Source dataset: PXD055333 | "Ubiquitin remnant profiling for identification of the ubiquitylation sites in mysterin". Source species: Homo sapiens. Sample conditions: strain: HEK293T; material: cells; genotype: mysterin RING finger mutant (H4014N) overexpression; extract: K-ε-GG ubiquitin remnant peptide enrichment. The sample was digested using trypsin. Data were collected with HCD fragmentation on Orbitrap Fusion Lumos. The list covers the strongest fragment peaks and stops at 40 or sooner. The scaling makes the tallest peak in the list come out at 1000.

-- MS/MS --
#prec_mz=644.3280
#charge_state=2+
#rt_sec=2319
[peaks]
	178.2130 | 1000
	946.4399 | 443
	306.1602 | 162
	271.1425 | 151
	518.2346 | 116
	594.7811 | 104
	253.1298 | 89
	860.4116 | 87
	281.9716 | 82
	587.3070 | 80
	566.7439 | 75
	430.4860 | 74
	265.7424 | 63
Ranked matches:
* VK[+114.0429]SINNPDMR, probability 90%
PTMs: a diglycine remnant of ubiquitin on K2; Molecular formula: C52H90N18O18S; Precursor error: +1.0 ppm; Cleavages seen: 3 of 9; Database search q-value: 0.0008; Neutral mass: 1286.641 Da
Assigned peaks:
- 946.4399: y8
- 306.1602: y2
- 518.2346: y4